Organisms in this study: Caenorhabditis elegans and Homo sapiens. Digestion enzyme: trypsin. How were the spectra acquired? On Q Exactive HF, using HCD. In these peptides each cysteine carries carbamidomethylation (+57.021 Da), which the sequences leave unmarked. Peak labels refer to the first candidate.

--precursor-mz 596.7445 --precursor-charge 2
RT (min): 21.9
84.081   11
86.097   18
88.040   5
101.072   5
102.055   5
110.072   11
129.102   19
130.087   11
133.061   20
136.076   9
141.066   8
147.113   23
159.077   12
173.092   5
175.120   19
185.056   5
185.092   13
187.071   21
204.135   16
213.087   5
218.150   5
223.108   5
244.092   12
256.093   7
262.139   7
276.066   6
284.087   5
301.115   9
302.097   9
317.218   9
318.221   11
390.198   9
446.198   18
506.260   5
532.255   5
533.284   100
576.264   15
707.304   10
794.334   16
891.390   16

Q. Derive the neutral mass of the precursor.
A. Applying (m/z − 1.00728) × 2 yields 1191.474 Da.

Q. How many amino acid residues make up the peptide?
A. The peptide is 12 residues long.

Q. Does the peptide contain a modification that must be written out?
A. No modification to report.

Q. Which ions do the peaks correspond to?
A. 147.113 = y(1) | 262.139 = y(2) | 390.198 = y(4) | 576.264 = y(6) | 707.304 = y(7) | 794.334 = y(8) | 891.390 = y(9) | 446.198 = y(9)^2+ | 187.071 = b(2) | 302.097 = b(3) | 129.102 = y(1)-H2O | 130.087 = y(1)-NH3 | 284.087 = b(3)-H2O | 159.077 = a(2) | 244.092 = int. GEG | 84.081 = imm. K-NH3 | 88.040 = imm. D | 102.055 = imm. E

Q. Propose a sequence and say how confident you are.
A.
1) ADDPSMGEGADK: 99%

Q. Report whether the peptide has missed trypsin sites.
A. Count: 0.

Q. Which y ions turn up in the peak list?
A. y1, y2, y4, y6, y7, y8 and y9.